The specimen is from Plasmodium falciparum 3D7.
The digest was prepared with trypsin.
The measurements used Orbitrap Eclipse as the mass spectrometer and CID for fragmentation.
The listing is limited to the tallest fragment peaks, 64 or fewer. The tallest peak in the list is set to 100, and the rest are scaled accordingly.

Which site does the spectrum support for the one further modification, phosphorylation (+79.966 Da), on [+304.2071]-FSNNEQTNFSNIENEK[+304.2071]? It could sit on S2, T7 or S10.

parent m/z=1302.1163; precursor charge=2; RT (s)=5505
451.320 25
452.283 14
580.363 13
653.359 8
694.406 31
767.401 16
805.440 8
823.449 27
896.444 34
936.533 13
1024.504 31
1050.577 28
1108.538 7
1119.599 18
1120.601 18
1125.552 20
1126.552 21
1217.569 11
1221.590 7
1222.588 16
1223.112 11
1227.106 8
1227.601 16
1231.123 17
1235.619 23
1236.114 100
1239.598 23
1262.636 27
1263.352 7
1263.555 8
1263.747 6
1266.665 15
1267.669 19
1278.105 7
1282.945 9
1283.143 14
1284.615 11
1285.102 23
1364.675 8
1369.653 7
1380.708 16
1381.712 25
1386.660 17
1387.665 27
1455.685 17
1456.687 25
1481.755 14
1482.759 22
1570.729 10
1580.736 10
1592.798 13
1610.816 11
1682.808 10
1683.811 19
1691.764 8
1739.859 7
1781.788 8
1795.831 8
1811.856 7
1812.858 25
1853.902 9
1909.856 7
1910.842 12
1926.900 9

S10 carries the modification: [+304.2071]-FSNNEQTNFS[+79.9663]NIENEK[+304.2071]. Ion(s) b7 at 1125.552, b8 at 1239.598 and b9 at 1386.660: match for S10, no match for T7. b5 at 896.444, b6 at 1024.504 and b8 at 1239.598 can be explained by S10 but not by S2.

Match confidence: 99%
Marked peaks: 896.444 b5, 1024.504 b6, 694.406 y3, 1050.577 y6, 1387.665 b9 13C, 823.449 y4, 451.320 y1, 1381.712 y9-H3PO4 13C, 1456.687 b10-H3PO4 13C, 1239.598 b8, 1482.759 y10-H3PO4 13C, 1126.552 b7 13C, 1125.552 b7, 1267.669 y8-H3PO4 13C, 1120.601 y7-H3PO4 13C, 1119.599 y7-H3PO4, 1455.685 b10-H3PO4, 1386.660 b9, 767.401 b4, 1380.708 y9-H3PO4, 1266.665 y8-H3PO4, 1481.755 y10-H3PO4, 452.283 b1, 580.363 y2, 936.533 y5, 1217.569 y7, 1682.808 b12-H3PO4, 805.440 y4-H2O, 653.359 b3, 1811.856 b13-H3PO4, 1221.590 b8-H2O